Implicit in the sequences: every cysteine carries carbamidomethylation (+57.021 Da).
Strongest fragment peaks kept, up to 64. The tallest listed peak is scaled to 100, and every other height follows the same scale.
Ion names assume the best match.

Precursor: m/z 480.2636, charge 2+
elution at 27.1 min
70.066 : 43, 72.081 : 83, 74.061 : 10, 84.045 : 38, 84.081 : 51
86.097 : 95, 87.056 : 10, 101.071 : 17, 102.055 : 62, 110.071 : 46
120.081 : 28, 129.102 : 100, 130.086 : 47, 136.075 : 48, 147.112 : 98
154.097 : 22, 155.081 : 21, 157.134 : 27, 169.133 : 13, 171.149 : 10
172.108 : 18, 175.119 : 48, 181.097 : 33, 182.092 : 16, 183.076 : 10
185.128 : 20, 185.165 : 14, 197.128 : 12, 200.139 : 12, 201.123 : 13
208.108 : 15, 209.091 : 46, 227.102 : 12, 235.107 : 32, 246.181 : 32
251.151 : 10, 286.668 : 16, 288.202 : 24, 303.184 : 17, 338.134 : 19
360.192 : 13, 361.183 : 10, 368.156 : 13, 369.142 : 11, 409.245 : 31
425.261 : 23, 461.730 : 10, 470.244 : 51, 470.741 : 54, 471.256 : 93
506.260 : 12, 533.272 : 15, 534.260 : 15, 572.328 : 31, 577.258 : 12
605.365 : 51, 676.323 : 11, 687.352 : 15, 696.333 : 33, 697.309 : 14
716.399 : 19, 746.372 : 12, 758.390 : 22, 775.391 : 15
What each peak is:
ion	m/z
P immonium	70.07
V immonium	72.08
E-H2O immonium	84.05
K-NH3 immonium	84.08
a_1+	101.07
E immonium	102.06
y_1-H2O+	129.10
y_1-NH3+	130.09
Y immonium	136.08
y_1+	147.11
b_2-H2O+	208.11
b_2-NH3+	209.09
y_2+	246.18
y_5++	303.18
b_3-NH3+	338.13
internal PVY	360.19
y_3+	409.25
parent-H2O++	471.26
b_5-H2O+	533.27
b_5-NH3+	534.26
y_5+	605.37
b_6-H2O+	696.33
y_6-H2O+	716.40
ID: QPEPVYVK - 98%
Modifications: none; Elemental formula: C45H70N10O13; Share of listed intensity explained: 53%; Bond coverage: 4 of 7; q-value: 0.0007
Probable second peptide in the scan: QAADFHLR (2+, m/z 479.25): y_1+ 175.12, y_2+ 288.20, y_3+ 425.26, y_4+ 572.33, y_5+ 687.35, y_6+ 758.39

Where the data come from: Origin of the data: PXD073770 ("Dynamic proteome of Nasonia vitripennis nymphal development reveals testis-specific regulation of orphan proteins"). The sample was obtained from Nasonia vitripennis. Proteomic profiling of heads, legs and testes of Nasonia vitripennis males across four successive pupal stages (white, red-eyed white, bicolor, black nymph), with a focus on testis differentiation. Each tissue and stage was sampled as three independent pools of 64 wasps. The enzyme used for digestion was trypsin. Mass spectrometer used: Q Exactive HF.